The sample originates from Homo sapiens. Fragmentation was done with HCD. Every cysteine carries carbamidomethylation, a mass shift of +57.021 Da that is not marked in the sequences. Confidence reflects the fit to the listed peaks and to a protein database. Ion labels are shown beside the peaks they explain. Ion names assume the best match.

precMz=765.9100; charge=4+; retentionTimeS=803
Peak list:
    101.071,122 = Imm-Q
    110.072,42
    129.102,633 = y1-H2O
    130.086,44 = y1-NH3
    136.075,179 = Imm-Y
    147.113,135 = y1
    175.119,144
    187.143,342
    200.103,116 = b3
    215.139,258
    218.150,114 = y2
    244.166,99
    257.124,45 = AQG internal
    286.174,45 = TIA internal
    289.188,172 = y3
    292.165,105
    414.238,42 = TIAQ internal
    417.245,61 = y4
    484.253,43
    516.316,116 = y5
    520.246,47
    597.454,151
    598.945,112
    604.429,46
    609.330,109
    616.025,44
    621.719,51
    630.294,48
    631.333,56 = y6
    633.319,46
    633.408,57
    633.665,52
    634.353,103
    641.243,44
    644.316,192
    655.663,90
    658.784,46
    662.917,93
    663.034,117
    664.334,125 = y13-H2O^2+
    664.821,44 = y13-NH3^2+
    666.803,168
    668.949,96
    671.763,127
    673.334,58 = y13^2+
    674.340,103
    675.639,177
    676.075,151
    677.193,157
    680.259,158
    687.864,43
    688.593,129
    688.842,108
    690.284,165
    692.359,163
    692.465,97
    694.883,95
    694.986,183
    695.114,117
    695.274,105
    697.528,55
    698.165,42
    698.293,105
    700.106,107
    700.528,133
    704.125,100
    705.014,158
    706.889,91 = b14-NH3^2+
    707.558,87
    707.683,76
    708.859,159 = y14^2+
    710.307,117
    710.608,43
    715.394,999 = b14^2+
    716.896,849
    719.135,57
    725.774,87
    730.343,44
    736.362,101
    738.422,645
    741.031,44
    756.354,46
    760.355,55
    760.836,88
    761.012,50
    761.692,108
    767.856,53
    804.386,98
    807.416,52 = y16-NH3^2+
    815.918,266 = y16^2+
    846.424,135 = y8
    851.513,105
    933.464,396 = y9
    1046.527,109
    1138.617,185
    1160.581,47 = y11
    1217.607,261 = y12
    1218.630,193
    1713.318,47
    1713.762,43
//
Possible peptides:
1) AAGDVIKAAYNQVKTIAQGNLSNTDVQAAK picked at isotope +1 - 90%
PTMs: none | Theoretical neutral mass: 3058.6047 Da | Bond coverage: 14 of 29 | Protein: Cytochrome b-c1 complex subunit 2, mitochondrial (UQCRC2, P22695) | Observed mass: 3059.611 Da (M+1 peak) | Order not fixed by the main ion series: A1-G3, D4-K14, T15-I16, N20-L21, N23-T24